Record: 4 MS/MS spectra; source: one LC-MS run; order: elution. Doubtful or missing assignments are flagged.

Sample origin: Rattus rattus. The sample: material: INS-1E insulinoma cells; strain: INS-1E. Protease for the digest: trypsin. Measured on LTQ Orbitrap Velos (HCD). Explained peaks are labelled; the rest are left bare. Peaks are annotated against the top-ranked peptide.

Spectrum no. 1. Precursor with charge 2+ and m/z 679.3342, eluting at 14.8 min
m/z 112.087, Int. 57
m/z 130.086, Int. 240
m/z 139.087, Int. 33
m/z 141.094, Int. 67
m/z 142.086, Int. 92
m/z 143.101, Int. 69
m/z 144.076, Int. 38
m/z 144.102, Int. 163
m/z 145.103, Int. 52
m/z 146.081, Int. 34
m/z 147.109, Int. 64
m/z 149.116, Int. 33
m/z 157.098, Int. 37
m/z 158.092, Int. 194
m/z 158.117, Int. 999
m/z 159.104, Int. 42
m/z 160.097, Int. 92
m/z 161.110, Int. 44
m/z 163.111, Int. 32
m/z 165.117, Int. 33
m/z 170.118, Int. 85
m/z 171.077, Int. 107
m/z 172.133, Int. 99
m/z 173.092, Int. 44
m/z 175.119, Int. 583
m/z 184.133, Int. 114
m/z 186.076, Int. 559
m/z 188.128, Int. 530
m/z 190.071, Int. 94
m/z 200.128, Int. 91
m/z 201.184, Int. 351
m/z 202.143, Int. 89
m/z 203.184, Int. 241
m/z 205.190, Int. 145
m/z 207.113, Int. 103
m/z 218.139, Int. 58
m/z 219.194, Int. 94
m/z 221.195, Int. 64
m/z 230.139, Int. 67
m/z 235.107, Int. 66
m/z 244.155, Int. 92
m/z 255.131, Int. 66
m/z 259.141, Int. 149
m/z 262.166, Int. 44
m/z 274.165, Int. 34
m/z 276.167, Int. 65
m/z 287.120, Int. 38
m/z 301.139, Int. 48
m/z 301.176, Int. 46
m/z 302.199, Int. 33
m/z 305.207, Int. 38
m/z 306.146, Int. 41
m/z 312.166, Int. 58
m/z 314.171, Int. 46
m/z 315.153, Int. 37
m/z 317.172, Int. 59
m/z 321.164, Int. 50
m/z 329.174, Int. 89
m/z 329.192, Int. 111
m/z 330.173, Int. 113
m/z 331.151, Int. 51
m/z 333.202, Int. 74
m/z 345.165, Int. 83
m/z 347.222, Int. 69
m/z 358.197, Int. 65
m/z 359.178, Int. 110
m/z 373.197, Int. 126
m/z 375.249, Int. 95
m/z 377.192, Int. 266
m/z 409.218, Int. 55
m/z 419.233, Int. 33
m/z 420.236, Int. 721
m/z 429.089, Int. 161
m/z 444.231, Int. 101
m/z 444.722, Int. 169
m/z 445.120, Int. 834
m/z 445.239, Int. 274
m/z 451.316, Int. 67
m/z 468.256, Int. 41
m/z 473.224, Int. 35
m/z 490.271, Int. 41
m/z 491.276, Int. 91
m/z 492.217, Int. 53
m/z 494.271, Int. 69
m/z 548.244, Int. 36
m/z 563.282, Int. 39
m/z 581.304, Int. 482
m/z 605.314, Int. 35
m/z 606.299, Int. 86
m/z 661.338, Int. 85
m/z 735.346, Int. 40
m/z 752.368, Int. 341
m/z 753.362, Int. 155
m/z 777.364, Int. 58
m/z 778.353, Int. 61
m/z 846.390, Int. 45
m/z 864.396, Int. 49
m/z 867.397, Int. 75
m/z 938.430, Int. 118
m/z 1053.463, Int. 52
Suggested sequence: no peptide assigned

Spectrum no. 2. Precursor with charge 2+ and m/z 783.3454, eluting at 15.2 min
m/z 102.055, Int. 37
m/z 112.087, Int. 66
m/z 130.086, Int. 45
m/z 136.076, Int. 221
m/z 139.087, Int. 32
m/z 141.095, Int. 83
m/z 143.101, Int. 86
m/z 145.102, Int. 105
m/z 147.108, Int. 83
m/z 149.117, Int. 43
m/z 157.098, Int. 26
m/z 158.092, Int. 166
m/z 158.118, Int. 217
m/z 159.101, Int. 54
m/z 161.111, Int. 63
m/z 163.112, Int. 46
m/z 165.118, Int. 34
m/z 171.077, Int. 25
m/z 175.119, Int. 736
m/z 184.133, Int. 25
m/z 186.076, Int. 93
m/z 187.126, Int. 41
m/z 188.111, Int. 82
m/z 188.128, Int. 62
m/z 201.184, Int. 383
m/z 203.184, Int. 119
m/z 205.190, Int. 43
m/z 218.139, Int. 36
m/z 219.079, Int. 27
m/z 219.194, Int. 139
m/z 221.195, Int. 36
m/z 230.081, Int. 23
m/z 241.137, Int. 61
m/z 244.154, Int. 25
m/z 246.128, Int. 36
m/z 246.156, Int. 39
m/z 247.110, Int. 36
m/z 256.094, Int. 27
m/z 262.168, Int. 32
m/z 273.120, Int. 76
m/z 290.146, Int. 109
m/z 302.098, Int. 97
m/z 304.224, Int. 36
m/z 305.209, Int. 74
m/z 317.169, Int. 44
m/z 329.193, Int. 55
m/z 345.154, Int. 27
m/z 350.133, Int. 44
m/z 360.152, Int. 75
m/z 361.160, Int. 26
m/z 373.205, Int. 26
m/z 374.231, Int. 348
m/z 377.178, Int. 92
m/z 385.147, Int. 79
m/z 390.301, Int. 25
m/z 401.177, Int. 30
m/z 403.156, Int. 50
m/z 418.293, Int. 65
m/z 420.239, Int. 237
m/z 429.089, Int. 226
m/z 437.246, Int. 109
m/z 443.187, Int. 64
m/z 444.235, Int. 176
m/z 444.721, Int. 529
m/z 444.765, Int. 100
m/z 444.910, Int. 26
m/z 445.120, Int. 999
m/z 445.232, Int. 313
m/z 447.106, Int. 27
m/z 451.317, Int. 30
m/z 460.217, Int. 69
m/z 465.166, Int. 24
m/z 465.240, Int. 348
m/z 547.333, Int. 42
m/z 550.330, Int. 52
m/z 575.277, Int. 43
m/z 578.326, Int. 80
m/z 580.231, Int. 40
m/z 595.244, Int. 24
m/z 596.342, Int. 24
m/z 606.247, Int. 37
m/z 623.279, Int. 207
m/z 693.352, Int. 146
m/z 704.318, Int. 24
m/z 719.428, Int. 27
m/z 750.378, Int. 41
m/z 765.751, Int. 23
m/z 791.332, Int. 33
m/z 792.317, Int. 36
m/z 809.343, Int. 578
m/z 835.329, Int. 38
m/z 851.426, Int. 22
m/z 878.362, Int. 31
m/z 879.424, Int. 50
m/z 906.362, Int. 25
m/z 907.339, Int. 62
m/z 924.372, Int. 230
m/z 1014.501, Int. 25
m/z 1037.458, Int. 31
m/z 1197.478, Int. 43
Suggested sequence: no reliable match

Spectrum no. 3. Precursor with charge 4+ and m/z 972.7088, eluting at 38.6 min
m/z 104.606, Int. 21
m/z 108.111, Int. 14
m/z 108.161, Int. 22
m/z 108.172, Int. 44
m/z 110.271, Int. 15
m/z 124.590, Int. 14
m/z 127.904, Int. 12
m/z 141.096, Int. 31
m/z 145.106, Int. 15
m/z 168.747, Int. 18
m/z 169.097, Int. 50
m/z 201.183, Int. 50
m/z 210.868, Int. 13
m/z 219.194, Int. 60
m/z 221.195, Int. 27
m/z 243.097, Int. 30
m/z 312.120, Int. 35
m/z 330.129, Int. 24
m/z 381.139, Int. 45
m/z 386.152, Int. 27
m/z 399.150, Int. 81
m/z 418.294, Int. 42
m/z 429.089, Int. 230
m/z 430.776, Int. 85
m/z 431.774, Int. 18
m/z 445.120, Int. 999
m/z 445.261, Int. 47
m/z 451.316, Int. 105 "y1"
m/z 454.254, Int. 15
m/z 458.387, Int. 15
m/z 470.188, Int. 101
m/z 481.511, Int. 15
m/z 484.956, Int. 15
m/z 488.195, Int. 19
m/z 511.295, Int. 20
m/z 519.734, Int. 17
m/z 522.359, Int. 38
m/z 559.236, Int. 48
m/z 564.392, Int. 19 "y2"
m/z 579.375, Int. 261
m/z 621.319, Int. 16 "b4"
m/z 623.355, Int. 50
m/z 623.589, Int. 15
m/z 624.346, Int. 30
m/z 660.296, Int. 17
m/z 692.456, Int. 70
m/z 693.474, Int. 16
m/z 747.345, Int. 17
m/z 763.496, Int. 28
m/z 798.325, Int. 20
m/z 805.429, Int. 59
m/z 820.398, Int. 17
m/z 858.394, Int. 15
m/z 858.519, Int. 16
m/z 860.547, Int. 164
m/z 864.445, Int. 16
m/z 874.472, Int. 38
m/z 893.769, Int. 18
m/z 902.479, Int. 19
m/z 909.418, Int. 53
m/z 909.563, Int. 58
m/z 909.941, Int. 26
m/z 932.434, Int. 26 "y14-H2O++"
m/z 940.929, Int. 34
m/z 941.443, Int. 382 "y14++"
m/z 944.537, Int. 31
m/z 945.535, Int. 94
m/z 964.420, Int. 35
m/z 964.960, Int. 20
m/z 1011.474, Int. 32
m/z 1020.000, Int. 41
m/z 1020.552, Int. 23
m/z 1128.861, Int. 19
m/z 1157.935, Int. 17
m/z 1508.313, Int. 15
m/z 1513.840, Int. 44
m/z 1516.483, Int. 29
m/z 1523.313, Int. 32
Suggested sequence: [iTRAQ8plex]-DGSGM[Oxidation]YELFAFISHMGTSTMSGHYVC[Carbamidomethyl]HIK[iTRAQ8plex]
Confidence in the match: 30%
Not ruled out: [iTRAQ8plex]-DGSGMYELFAFISHMGTSTM[Oxidation]SGHYVC[Carbamidomethyl]HIK[iTRAQ8plex], 15%; [iTRAQ8plex]-DGSGMYELFAFISHM[Oxidation]GTSTMSGHYVC[Carbamidomethyl]HIK[iTRAQ8plex], 15%; [iTRAQ8plex]-EPGYRFGSC[Carbamidomethyl]HTQLLGQQPAC[Carbamidomethyl]GAFC[Carbamidomethyl]GALGPLSDM picked at isotope +1, 5%

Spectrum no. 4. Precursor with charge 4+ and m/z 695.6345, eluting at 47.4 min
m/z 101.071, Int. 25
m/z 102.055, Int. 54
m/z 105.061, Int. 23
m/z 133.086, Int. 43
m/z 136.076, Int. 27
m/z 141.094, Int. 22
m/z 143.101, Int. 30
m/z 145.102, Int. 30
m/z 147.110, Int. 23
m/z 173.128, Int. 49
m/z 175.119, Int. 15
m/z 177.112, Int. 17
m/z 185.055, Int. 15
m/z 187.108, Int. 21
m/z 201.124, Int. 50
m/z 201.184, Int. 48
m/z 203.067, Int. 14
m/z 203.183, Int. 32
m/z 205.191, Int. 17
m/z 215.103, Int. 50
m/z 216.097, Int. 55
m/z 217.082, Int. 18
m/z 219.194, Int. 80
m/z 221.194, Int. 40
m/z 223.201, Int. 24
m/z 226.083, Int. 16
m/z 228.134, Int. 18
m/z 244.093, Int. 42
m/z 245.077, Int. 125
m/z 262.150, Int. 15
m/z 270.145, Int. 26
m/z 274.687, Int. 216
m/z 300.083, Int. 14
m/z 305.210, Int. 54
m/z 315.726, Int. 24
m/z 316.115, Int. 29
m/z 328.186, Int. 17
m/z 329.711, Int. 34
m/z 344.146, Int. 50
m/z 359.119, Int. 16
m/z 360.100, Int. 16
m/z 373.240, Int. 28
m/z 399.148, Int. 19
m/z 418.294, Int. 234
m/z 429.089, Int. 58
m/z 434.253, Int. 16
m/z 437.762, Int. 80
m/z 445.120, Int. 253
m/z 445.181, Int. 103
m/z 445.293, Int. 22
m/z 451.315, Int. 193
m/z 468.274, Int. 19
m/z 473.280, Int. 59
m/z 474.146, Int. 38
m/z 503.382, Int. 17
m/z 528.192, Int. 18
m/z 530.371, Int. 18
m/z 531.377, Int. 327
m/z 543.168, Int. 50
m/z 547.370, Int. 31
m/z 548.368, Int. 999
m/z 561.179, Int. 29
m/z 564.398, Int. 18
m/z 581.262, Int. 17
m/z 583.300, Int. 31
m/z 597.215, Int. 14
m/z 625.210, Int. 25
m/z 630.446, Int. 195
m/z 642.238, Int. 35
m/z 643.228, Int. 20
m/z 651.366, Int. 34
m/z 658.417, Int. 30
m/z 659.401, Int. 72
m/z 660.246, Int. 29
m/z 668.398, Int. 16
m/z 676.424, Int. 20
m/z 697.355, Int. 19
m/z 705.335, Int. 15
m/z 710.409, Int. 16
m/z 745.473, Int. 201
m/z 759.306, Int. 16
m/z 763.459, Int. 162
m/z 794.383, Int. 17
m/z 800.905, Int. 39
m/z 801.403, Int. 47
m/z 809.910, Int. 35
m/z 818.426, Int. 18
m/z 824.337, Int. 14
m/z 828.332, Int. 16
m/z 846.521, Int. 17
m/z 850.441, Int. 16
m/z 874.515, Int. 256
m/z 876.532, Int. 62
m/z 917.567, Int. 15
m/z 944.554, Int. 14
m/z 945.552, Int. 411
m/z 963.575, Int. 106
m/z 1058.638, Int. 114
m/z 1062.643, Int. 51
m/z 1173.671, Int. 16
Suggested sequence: unassigned